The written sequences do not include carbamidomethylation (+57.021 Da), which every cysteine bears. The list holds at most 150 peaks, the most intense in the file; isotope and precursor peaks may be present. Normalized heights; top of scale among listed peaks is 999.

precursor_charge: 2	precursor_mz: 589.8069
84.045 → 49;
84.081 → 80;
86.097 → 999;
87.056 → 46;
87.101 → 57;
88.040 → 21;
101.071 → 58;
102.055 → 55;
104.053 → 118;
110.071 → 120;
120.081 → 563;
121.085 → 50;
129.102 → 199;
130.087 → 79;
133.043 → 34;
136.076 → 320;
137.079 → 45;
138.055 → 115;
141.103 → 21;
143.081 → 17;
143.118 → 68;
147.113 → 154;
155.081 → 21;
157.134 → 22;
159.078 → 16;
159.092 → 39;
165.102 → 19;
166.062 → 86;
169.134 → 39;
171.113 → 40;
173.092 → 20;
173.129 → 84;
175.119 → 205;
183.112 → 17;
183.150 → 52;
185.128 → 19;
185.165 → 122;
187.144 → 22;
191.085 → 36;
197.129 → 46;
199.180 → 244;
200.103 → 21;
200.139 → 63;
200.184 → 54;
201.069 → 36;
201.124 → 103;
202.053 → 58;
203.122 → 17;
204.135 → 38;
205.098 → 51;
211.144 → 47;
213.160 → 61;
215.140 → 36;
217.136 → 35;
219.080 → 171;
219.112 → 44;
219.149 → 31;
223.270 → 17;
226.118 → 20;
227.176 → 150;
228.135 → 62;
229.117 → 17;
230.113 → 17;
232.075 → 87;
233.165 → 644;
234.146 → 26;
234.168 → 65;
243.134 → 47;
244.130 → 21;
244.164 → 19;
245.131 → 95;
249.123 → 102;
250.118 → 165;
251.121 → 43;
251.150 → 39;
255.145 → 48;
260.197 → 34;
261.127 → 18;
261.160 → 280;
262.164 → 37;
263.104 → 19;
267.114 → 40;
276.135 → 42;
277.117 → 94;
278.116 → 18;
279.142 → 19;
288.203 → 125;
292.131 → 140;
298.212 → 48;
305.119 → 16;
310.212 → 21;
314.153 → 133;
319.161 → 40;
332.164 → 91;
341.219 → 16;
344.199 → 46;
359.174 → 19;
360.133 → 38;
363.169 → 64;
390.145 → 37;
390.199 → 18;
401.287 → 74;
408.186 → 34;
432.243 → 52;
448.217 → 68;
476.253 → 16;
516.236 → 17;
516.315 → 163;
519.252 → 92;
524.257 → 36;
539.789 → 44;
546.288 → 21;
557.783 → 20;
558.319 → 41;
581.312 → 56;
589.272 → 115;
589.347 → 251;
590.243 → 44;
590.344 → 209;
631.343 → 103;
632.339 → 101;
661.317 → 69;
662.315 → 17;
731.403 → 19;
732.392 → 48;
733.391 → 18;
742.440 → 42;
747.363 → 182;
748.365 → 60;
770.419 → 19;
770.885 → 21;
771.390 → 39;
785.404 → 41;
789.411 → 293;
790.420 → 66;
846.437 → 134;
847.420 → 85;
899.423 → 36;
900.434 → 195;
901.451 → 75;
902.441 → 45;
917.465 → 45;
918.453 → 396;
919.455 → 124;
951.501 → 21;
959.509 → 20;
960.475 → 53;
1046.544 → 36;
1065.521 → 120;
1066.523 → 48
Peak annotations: y1 +K (147.113) | y7 (789.411) | y9 +FE (1065.521) | b2 +IF (261.160) | b3 +E (390.199) | b7 (847.420) | b8 +A (918.453) | y1-H2O (129.102) | y1-NH3 (130.087) | y2-NH3 (244.130) | y9-H2O++ (524.257) | a2 (233.165) | imm E-H2O (84.045) | imm K-NH3 (84.081) | imm L/I (86.097) | imm N (87.056) | imm E (102.055) | imm F (120.081) | imm L/I 13C (87.101) | imm F 13C (121.085) | a2 13C (234.168) | b2 13C (262.164) | y7 13C (790.420) | b8 13C (919.455) | y9 13C (1066.523)
Call: IFEELTNANK - 99%
Modified residues: none
Calculated monoisotopic mass: 1177.5979 Da
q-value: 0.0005
Species: Psylliodes chrysocephalus

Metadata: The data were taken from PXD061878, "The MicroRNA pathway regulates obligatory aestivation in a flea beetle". Sample source (organism): Psylliodes chrysocephalus. The sample: material: whole body, adult females (pool of 4). Protein cleavage by trypsin. The peptide ions were fragmented by HCD; the mass spectrometer was Q Exactive.